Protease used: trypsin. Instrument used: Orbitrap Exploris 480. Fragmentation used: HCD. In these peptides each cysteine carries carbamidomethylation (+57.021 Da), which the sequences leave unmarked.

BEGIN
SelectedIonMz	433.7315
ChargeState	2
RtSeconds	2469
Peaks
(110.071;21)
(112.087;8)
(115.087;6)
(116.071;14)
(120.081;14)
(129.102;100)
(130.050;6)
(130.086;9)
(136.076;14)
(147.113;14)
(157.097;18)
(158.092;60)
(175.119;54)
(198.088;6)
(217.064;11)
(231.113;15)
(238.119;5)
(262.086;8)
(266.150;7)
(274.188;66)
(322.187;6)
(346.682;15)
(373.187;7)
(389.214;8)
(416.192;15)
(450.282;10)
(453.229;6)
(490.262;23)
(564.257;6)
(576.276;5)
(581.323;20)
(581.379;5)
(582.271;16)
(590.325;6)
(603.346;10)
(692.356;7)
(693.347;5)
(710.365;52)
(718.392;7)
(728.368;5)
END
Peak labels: 112.087: imm. R-NH3; 120.081: imm. F; 129.102: a2; 130.086: y1-NH3; 147.113: y1; 157.097: b2; 346.682: y5-H2O²⁺; 450.282: y3; 564.257: int(EMFR); 581.323: y4; 692.356: y5-H2O; 710.365: y5
Possible sequences:
  GVEMFRK (almost certain)
Mods: none
Formula: C38H63N11O10S
Mass error: +0.5 ppm
Share of listed intensity explained: 40%
Cleavages seen: 4 of 6
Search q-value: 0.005
From protein: Elongation factor Tu (tuf, A0A857DGL7)
Position in protein: 264-270
Neutral mass: 865.448 Da
Termini: one end was not made by the enzyme
Order not shown by the fragments: G1-V2, F5-R6